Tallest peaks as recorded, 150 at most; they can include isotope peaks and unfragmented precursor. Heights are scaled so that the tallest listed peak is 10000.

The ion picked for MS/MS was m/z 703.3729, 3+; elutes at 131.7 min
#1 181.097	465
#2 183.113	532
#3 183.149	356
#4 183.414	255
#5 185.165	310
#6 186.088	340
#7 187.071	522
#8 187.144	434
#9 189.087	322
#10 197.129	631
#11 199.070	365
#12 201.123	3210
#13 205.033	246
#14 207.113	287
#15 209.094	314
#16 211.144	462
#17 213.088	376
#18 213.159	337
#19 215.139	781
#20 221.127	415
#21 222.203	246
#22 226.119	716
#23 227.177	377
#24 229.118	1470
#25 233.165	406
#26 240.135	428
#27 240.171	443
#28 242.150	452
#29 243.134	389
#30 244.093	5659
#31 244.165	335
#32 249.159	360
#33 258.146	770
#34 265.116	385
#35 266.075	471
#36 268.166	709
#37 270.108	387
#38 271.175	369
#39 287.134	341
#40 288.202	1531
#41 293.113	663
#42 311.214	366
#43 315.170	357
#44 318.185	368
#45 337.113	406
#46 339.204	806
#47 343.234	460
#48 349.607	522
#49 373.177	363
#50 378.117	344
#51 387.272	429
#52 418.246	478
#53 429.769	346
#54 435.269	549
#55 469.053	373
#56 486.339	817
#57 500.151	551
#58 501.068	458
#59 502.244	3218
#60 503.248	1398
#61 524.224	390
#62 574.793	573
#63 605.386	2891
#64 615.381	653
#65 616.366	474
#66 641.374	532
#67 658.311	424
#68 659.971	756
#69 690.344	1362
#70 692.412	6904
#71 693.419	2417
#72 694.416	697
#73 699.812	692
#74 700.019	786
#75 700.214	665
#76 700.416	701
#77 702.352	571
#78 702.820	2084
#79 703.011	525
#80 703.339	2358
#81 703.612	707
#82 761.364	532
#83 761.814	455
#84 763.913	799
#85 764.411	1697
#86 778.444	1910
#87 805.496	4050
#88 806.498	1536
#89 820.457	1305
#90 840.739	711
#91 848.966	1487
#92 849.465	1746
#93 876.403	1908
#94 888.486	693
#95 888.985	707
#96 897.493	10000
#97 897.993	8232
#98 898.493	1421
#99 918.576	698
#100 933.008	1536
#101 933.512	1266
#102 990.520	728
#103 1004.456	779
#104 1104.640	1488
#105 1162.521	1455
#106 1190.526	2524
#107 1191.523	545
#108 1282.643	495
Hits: {"GADAPGIALTDGEILSGIFLR with a sodium ion in place of a proton (+21.982 Da); the site is not settled": "90%"}
Observed mass: 2107.097 Da
Matched peaks: y17(2+) 897.49, y17(2+) M+1 897.99, y6 692.41, b3 244.09, y7 805.50, internal LS 201.12, y5 605.39, b13 1190.53, y6 M+1 693.42, y16(2+) M+1 849.47, y7 M+1 806.50, y18(2+) 933.01, y2 288.20, y10 1104.64, y16(2+) 848.97, y17(2+) M+2 898.49, y15(2+) 820.46, y18(2+) M+1 933.51, internal APGI 339.20, y14(2+) 763.91, internal LT 215.14, b11 1004.46, internal LSG 258.15, y19(2+) 990.52, internal APG 226.12, internal PGI 268.17, y17-H2O(2+) M+1 888.99, y8 918.58, y6 M+2 694.42, y17-H2O(2+) 888.49, internal LT-H2O 197.13, y3 435.27, b13 M+1 1191.52, internal LS-H2O 183.11, internal AD 187.07, y3-NH3 418.25, internal GIA 242.15, internal LT-CO 187.14, internal LSG-H2O 240.14, internal EI 243.13, internal IL 227.18, y2-NH3 271.18

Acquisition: Sample conditions: organism: Escherichia coli prey with Bdellovibrio bacteriovorus predator; strain: B. bacteriovorus HD100 Δbd0875 on E. coli S17-1; material: empty bdelloplasts enriched by Percoll gradient; genotype: predator deletion of bd0875 (MIDAS adhesin). Proteins were subjected to digestion with trypsin. How were the spectra acquired? On Q Exactive, using HCD.